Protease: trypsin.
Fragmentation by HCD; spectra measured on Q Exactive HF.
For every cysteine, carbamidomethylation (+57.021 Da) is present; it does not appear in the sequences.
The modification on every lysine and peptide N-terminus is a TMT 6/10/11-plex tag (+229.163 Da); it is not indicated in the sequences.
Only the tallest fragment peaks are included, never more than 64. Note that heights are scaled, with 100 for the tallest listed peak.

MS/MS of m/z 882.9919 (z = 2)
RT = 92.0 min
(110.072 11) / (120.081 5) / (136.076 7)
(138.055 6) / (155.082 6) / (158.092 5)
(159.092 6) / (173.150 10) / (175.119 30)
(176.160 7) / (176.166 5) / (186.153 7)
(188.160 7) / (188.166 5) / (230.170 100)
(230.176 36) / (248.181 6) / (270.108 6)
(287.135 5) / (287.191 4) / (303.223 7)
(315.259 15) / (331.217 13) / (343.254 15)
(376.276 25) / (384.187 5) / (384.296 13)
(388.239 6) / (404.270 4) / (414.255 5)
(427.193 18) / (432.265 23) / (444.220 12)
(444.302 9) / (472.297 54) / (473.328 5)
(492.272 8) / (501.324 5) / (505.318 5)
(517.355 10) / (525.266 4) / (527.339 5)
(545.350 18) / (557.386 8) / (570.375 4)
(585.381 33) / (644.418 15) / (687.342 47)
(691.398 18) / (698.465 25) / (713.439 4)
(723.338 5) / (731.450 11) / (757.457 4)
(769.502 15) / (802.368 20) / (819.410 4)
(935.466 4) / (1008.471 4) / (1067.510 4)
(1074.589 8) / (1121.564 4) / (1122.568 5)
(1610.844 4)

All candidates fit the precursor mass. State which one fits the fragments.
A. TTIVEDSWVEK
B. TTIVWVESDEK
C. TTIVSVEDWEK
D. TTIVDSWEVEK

Option C, TTIVSVEDWEK.

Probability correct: 0.99
What each peak is: 159.092 Imm-W, 230.170 cleaved tag, 303.223 a1, 331.217 b1, 376.276 y1, 404.270 a2, 414.255 b2-H2O, 432.265 b2, 505.318 y2, 517.355 a3, 527.339 b3-H2O, 545.350 b3, 644.418 b4, 691.398 y3, 713.439 b5-H2O, 731.450 b5, 935.466 y5, 1074.589 b8, 1121.564 y7, 1122.568 y7 M+1